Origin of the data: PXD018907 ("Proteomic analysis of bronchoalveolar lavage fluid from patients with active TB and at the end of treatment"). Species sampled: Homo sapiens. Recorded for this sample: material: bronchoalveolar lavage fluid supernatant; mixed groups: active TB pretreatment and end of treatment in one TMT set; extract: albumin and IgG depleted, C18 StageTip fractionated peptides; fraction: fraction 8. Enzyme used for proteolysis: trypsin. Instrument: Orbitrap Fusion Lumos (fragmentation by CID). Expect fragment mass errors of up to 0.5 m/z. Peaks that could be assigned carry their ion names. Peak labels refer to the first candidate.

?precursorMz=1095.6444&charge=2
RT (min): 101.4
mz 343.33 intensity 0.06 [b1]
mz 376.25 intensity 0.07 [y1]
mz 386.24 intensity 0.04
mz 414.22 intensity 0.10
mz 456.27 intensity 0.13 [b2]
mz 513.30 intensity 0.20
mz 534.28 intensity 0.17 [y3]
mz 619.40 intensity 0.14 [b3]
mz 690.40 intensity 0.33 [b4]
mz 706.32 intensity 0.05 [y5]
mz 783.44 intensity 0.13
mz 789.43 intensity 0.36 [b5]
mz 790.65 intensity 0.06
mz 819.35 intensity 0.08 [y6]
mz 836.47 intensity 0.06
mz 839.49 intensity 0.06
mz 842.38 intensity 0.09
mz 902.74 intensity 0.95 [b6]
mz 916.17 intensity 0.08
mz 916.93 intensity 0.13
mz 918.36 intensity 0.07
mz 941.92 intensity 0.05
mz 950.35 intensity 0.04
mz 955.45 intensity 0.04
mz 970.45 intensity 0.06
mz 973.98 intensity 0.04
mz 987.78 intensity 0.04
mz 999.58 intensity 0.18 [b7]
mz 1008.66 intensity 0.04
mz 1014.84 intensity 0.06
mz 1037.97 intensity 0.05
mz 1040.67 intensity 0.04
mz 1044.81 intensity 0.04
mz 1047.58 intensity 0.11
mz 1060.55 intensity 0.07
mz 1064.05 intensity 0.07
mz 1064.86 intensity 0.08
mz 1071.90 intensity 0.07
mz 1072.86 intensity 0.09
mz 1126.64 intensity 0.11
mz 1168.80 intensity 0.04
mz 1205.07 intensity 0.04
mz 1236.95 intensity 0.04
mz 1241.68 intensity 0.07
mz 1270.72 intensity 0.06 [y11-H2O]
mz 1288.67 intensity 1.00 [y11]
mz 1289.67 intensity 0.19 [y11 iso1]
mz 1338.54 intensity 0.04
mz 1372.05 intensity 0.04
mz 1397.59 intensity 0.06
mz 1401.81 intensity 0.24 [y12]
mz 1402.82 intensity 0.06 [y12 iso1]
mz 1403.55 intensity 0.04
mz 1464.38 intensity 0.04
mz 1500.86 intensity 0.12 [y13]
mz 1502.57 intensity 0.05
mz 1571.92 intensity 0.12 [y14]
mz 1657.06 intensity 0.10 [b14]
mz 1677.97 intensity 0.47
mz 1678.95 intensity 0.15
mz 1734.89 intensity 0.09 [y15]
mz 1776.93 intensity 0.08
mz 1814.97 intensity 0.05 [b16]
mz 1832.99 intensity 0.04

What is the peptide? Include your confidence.
1. [+229.1629]-LIYAVLPTGDVIGDSAK[+229.1629], 99%

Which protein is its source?
Alpha-2-macroglobulin (A2M, P01023), residues 541 to 557.